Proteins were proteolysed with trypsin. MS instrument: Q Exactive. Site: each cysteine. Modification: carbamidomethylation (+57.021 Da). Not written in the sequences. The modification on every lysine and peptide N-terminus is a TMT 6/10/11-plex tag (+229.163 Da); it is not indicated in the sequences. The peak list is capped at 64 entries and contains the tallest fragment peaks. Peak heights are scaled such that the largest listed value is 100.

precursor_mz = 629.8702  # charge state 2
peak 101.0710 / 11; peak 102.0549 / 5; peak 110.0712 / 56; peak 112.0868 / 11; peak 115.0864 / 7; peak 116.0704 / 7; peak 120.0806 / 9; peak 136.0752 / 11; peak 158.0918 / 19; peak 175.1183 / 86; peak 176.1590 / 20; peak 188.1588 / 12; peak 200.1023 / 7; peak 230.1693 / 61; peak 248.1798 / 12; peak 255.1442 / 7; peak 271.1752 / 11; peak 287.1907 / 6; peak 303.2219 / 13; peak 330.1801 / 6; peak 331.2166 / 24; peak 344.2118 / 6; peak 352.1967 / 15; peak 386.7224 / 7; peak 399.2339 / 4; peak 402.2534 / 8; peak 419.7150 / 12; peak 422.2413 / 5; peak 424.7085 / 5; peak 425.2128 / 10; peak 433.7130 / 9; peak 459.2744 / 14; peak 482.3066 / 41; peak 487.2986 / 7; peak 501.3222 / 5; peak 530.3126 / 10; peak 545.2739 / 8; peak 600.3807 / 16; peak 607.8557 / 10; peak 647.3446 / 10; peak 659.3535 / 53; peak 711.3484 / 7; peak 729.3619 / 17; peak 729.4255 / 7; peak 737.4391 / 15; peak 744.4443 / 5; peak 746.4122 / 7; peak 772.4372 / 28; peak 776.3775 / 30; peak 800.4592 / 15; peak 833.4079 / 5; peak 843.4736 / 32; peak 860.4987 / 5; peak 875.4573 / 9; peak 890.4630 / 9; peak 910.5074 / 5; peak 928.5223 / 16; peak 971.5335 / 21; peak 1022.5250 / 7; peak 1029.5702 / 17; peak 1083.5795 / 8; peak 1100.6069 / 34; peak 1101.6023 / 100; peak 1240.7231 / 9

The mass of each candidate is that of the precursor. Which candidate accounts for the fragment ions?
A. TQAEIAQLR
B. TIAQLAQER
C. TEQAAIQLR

A, TQAEIAQLR.

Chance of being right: 0.99
Marked peaks: 101.0710 (immonium Q), 102.0549 (immonium E), 112.0868 (immonium R-NH3), 158.0918 (y1-NH3+), 175.1183 (y1+), 230.1693 (cleaved tag), 271.1752 (y2-NH3+), 303.2219 (a1+), 331.2166 (b1+), 399.2339 (y3-NH3+), 459.2744 (b2+), 487.2986 (y4+), 530.3126 (b3+), 600.3807 (y5+), 659.3535 (b4+), 729.4255 (y6+), 744.4443 (a5+), 772.4372 (b5+), 800.4592 (y7+), 843.4736 (b6+), 910.5074 (y8-H2O+), 928.5223 (y8+), 971.5335 (b7+)